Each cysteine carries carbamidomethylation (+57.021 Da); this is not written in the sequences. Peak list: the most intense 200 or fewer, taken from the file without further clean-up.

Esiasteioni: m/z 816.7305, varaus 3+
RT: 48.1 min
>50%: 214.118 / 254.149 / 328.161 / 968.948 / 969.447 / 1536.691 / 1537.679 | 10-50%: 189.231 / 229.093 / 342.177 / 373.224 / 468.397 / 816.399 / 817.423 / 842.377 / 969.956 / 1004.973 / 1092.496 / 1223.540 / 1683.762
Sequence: VNNIAPGVFPSEMTAGESDEKQK
P(correct): 90%
Other contenders: none found
Modified residues: none; Elemental formula: C104H166N28O38S; Calculated monoisotopic mass: 2447.1639 Da; Explained intensity: 73%; Backbone bonds with an ion: 7 of 22; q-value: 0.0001; Source protein: Uncharacterized protein (ASPBRDRAFT_137436, A0A1L9U4Y3); Position in protein: 218-240; Organism: Aspergillus brasiliensis; Measured neutral mass: 2447.170 Da; Order taken from the database: V1-N2, I4-A5, P6-V8, P10-E12, T14-K23
Peak annotations: 214.12 -> b2, 229.09 -> int(NN), 254.15 -> int(PGV), 328.16 -> b3, 342.18 -> int(NNI), 842.38 -> y15^2, 968.95 -> y18^2, 969.45 -> y18^2+i, 969.96 -> y18^2+2i, 1092.50 -> y10, 1223.54 -> y11, 1536.69 -> y14, 1683.76 -> y15

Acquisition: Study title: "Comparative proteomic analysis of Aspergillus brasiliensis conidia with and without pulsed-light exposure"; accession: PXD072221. Species: Aspergillus brasiliensis CBS 101740. Conditions of this sample: strain: CBS 101740; material: conidia; treatment: pulsed light; dose: 1.24 J/cm2. The digest was prepared with trypsin. The spectra were recorded on Q Exactive HF.